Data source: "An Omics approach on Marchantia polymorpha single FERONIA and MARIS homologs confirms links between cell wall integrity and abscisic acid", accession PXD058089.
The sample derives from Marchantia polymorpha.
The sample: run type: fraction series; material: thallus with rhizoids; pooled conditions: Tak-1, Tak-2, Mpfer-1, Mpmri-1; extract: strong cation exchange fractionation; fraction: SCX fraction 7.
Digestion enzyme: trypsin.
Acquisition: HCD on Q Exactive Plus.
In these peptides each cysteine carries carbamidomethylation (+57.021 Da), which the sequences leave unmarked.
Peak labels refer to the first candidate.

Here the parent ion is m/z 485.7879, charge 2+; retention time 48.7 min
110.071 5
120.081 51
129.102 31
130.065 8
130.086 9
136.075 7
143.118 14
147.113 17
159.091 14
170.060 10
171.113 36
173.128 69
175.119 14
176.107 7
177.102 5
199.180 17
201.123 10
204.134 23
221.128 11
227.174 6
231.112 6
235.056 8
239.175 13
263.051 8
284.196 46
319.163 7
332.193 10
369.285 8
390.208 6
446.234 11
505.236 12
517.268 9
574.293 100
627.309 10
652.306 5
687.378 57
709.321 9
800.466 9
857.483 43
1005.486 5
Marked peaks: {"y1": 147.11, "y2": 204.13, "y4": 332.19, "y5": 446.23, "y6": 517.27, "y7": 574.29, "y8": 687.38, "y9": 800.47, "y10": 857.48, "b2": 171.11, "b3": 284.20, "y1-H2O": 129.10, "y1-NH3": 130.09, "a2": 143.12, "LL-CO internal": 199.18, "LL internal": 227.17}
Possible peptides:
1. IGLLGANGAGK - 0.99
Mods: none | Explained intensity: 59% | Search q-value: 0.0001 | Organism: Marchantia polymorpha | Stretches of unproven order: G8-A9